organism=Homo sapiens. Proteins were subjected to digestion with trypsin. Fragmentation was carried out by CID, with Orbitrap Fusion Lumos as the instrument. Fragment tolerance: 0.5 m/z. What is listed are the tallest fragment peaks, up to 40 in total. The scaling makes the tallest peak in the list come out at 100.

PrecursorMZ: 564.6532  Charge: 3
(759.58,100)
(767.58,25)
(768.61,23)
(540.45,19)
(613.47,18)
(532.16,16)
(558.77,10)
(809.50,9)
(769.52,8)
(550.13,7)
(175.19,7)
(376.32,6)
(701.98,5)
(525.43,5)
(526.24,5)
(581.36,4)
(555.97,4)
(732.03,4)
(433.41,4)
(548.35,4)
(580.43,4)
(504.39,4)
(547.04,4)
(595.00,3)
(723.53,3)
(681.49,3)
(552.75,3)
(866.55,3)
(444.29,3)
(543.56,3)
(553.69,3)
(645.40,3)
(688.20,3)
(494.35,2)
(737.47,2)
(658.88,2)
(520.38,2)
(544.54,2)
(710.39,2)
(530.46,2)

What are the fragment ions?
y1 175.19, b2 494.35, b7-NH3++ 532.16, b7++ 540.45, p-H2O+++ 558.77, b3 581.36, y5 613.47, b9++ 645.40, y11++ 681.49, b10++ 701.98, b11++ 759.58, b4 767.58, y7-NH3 809.50, b5 866.55

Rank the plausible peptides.
(tmt)-TYSWVGRPLLDR
Est. probability: 99%

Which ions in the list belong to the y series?
y1, y5 and y11.